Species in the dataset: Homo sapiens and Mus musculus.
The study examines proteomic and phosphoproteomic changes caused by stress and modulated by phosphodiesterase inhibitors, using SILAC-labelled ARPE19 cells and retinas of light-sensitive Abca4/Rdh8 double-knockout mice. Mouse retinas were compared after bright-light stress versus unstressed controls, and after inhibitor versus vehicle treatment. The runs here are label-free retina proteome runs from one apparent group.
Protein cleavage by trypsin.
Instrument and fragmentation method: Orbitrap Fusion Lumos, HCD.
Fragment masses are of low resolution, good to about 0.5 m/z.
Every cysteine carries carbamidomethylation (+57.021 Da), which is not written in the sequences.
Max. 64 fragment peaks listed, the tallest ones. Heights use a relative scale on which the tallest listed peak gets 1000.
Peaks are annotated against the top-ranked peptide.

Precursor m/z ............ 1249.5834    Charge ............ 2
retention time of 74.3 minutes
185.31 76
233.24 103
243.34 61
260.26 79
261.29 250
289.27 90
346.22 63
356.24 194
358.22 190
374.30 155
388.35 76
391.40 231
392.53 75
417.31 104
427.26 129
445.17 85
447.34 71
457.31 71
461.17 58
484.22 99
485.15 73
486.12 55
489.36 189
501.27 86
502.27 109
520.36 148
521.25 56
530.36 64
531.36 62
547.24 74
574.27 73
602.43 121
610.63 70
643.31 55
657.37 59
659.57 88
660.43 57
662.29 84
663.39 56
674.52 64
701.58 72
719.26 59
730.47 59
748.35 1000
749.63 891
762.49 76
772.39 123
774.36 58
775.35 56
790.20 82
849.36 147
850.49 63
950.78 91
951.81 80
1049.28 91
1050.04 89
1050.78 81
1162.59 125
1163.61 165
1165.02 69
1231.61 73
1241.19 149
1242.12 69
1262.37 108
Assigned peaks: 260.26 is y(2) +LK | 391.40 is y(3) +M | 520.36 is y(4) +E | 748.35 is y(6) +PM | 849.36 is y(7) +T | 1162.59 is y(10) +IVT | 261.29 is b(2) +EM | 374.30 is b(3) +L | 445.17 is b(4) +A | 502.27 is b(5) +G | 662.29 is b(6) +C | 719.26 is b(7) +G | 790.20 is b(8) +A | 730.47 is y(6)-H2O | 356.24 is b(3)-H2O | 427.26 is b(4)-H2O | 484.22 is b(5)-H2O | 772.39 is b(8)-H2O | 233.24 is a(2) | 346.22 is a(3) | 417.31 is a(4) | 762.49 is a(8) | 392.53 is y(3) 13C | 521.25 is y(4) 13C | 850.49 is y(7) 13C
Candidate sequences:
  EMLAGCGAGTCQVIVTTPMEMLK with an M+1 precursor - 85%
Chemical formula: C103H177N27O34S5 | Neutral mass: 2497.152 Da (M+1 peak)